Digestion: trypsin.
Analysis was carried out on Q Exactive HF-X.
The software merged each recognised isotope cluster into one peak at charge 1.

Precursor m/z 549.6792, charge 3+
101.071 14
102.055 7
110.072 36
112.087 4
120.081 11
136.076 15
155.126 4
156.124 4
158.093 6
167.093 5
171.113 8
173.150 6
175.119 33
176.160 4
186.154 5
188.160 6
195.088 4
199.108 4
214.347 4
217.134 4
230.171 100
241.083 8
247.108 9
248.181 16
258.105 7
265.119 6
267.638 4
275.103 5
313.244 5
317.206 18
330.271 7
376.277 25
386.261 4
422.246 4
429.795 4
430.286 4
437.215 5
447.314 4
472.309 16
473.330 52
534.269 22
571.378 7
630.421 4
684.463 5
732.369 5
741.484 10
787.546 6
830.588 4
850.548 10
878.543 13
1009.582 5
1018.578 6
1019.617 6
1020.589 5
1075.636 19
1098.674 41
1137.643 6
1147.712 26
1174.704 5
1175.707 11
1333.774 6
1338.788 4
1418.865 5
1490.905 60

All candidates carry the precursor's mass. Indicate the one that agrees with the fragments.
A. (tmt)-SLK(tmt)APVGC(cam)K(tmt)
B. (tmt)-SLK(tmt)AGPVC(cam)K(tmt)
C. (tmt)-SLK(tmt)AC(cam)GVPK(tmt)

It is C, (tmt)-SLK(tmt)AC(cam)GVPK(tmt).

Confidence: confident
Matched peaks:
y1	376.277
y2	473.330
b1	317.206
b2	430.286
b3	787.546
b4++	429.795
b6	1075.636
b7	1174.704
tag ion	230.171